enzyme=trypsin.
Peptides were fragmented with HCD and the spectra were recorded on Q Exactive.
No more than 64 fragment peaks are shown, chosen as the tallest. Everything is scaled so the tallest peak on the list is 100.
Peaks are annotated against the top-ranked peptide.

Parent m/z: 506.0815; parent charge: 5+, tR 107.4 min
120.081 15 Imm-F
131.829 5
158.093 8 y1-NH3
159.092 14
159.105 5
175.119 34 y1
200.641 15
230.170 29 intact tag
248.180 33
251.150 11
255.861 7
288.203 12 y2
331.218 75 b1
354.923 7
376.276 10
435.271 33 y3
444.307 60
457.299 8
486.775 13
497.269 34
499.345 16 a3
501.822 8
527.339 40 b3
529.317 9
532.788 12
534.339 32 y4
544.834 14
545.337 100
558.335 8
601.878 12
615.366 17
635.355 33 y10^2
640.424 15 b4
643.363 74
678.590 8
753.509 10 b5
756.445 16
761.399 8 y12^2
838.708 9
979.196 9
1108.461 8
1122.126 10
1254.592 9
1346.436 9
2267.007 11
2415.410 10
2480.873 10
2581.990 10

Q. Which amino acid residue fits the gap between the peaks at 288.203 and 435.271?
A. It works out to 147.068, which fits phenylalanine (F) (residue mass 147.068).

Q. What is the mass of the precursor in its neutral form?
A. 2525.371 Da. Working: subtract the proton mass 1.00728 from the m/z, then multiply by 5.

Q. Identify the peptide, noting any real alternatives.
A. (tmt)-TPVLLHDHDERLHEAVFLR
Match confidence: 0.99
Runners-up: none close